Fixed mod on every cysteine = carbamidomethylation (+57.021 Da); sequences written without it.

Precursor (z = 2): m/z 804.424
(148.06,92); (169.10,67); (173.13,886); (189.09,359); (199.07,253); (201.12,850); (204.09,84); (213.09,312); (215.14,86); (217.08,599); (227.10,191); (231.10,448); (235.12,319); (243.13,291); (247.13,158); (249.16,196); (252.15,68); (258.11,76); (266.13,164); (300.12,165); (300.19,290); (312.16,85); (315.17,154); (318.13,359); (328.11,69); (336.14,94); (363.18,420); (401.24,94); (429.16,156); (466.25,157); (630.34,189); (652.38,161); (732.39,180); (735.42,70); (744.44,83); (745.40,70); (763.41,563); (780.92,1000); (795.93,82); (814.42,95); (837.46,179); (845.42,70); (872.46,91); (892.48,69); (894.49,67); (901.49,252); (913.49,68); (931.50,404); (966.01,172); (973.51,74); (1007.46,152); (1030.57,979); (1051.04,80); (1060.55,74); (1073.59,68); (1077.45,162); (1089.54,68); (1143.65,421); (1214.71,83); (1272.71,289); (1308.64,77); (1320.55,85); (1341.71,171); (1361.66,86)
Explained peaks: PA internal = 169.10; a2+ = 173.13; ES-CO internal = 189.09; ES-H2O internal = 199.07; b2+ = 201.12; LE-CO internal = 215.14; ES internal = 217.08; y2-H2O+ = 231.10; PH internal = 235.12; LE internal = 243.13; HQ internal = 266.13; b3+ = 300.19; y3-H2O+ = 318.13; y3+ = 336.14; PHQ internal = 363.18; b4+ = 401.24; b9++ = 466.25; PHQPAV internal = 630.34; a7+ = 735.42; b7-H2O+ = 745.40; b7+ = 763.41; y8+ = 845.42; b9-H2O+ = 913.49; b9+ = 931.50; b10+ = 1030.57; b11+ = 1143.65; b12+ = 1272.71; y12+ = 1308.64; b13-H2O+ = 1341.71
What it could be:
1. SLVTPHQPAVLESET 0.90
Modified residues: none
Share of listed intensity explained: 64%
Bonds covered: 8 of 14
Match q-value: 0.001
From protein: Interferon gamma receptor 1 (Ifngr1, P15261)
Protein positions: 312-326
Precursor neutral mass: 1606.833 Da
Order taken from the database: S1-L2, P5-Q7, P8-A9, S13-T15

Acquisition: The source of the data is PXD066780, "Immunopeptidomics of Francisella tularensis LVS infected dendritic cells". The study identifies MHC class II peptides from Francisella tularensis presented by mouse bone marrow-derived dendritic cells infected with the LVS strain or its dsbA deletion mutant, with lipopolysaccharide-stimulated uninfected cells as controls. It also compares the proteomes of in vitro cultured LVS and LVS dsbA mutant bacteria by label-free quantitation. The analysis was done without digesting the sample with a protease. Acquired on Q Exactive.